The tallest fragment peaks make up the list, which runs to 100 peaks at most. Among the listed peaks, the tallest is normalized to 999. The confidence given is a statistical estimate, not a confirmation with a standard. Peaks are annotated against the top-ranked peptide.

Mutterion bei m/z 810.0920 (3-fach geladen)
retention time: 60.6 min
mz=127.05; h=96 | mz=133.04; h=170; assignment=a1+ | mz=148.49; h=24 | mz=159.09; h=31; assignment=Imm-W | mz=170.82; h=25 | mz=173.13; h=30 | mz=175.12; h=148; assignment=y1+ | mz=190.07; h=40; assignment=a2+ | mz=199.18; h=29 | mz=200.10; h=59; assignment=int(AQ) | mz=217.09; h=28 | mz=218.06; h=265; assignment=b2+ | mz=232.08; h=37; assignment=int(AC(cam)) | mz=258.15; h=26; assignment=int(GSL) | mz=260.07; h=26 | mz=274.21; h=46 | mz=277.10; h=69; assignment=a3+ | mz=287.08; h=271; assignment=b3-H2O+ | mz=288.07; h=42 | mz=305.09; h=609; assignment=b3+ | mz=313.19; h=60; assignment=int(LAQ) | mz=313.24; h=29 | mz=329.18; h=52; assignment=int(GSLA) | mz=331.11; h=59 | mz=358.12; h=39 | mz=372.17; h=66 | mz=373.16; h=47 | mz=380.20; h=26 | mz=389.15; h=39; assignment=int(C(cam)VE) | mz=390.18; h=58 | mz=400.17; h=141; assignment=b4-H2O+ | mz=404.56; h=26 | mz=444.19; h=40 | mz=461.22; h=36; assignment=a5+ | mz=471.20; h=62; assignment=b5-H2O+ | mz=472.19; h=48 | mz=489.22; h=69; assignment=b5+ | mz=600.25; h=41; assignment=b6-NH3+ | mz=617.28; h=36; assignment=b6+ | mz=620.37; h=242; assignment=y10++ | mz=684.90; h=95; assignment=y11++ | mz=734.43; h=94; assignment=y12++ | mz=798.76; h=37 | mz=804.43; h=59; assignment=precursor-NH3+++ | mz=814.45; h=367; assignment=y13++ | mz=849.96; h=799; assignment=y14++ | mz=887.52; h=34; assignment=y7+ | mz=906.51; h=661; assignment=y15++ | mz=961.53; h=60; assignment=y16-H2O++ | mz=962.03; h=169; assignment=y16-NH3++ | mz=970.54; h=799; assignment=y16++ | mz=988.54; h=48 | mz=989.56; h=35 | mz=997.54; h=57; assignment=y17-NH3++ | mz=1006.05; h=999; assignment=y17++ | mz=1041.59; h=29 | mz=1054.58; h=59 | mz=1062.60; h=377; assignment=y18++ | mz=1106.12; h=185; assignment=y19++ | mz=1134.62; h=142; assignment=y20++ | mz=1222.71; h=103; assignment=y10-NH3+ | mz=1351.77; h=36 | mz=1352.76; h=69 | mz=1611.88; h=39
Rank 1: C(cam)GSLAQLAC(cam)VEPVRLQAWLTR, 99%
PTMs: carbamidomethylation on C1 and carbamidomethylation on C9; Monoisotopic mass: 2427.2515 Da; Cleavages seen: 13 of 20; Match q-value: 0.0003; Neutral mass: 2427.254 Da; Order not fixed by the main ion series: P12-R14, L15-T20

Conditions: Proteins were subjected to digestion with trypsin. The mass spectrometer used was Orbitrap Exploris 480, with HCD as the fragmentation method.